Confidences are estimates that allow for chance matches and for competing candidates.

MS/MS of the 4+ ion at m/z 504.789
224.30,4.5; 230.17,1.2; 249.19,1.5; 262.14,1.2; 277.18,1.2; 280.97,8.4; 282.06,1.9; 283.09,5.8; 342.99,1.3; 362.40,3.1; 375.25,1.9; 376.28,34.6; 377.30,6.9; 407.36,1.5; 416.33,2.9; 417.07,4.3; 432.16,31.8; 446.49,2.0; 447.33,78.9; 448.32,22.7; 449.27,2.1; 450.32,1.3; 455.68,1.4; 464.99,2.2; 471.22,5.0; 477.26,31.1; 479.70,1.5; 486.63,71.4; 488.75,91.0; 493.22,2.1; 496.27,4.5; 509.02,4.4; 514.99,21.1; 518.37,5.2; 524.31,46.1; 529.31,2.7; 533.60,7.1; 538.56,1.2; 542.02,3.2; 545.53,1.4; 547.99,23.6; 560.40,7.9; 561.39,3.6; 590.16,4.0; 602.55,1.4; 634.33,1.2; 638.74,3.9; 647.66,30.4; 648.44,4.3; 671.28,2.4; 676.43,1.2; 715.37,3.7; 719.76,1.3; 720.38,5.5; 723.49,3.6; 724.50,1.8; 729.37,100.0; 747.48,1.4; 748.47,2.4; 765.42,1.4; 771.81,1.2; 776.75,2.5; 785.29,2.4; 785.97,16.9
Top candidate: (tmt)-SVIFHN(deam)HLDYLAK(tmt) (confidence 95%)
Molecular formula: C89[13C]8H148N20[15N]2O24 | Monoisotopic mass: 2015.1246 Da | Bonds covered: 7 of 12 | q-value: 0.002 | Species: Homo sapiens | Residues the ladder does not order: S1-V2, F4-N6, H7-D9
Explained peaks: 729.37 -> b10^2, 447.33 -> y2, 486.63 -> b10^3, 524.31 -> b11^3 or b7-18^2, 376.28 -> y1, 432.16 -> b9^3, 647.66 -> b9^2, 547.99 -> b12^3, 448.32 -> y2+i, 280.97 -> y3^2, 560.40 -> y3, 377.30 -> y1+i, 561.39 -> y3+i, 723.49 -> y4, 416.33 -> b2, 529.31 -> b3, 464.99 -> b6^2, 724.50 -> y4+i

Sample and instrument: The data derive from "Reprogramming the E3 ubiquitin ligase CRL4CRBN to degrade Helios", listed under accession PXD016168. Origin (species): Homo sapiens. The sample: run type: fraction series; strain: Jurkat; material: cells; health: T-cell acute lymphoblastic leukemia cell line; time: 4 hours; tmt channels: vehicle (DMSO) x3, ALV1 1 µM, ALV2 1 µM; fraction: 2. Digestion: trypsin. Note that the data were acquired on Orbitrap Fusion Lumos with CID fragmentation. Fragment tolerance: 0.5 m/z.